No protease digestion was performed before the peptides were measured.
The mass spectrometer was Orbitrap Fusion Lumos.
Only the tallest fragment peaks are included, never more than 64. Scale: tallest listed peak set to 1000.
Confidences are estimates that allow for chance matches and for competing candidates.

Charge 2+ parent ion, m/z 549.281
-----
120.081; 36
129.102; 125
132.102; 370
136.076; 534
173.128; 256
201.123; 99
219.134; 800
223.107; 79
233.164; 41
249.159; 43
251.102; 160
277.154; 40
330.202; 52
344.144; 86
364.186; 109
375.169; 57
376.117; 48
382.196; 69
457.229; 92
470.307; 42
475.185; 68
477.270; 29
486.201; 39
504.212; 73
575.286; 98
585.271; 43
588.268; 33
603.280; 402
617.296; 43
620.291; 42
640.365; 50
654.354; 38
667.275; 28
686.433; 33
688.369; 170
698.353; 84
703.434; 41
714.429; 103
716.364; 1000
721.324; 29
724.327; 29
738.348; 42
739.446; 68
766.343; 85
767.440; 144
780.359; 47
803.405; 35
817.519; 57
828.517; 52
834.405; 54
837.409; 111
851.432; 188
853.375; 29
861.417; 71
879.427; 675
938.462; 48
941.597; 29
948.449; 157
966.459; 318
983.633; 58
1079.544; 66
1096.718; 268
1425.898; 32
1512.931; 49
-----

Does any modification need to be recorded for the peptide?
None.

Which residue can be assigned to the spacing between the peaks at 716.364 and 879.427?
Observed 163.063, residue mass 163.063, matched to tyrosine (Y).

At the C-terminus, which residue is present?
Leucine or isoleucine, written L/I.

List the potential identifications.
KMDEVLYSI
Probability correct: 99%

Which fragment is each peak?
132.102 is y1; 136.076 is immonium Y; 201.123 is y2-H2O; 219.134 is y2; 223.107 is int(YS-CO); 249.159 is int(LY-CO); 251.102 is int(YS); 277.154 is int(LY); 344.144 is int(DEV); 364.186 is y3-H2O; 375.169 is b3; 376.117 is int(MDE); 382.196 is y3; 457.229 is int(DEVL); 475.185 is int(MDEV); 477.270 is y4-H2O; 486.201 is b4-H2O; 504.212 is b4; 575.286 is a5; 585.271 is b5-H2O; 603.280 is b5; 688.369 is a6; 698.353 is b6-H2O; 716.364 is b6; 851.432 is a7; 861.417 is b7-H2O; 879.427 is b7; 938.462 is a8; 948.449 is b8-H2O; 966.459 is b8

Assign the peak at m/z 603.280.
The signal at m/z 603.280 corresponds to b5, namely the first 5 residues (KMDEV), charge 1+.

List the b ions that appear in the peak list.
b3, b4, b5, b6, b7 and b8.

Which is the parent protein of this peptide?
Thioredoxin-like protein 4A (TXNL4A, P83876, Homo sapiens), residues 40 to 48.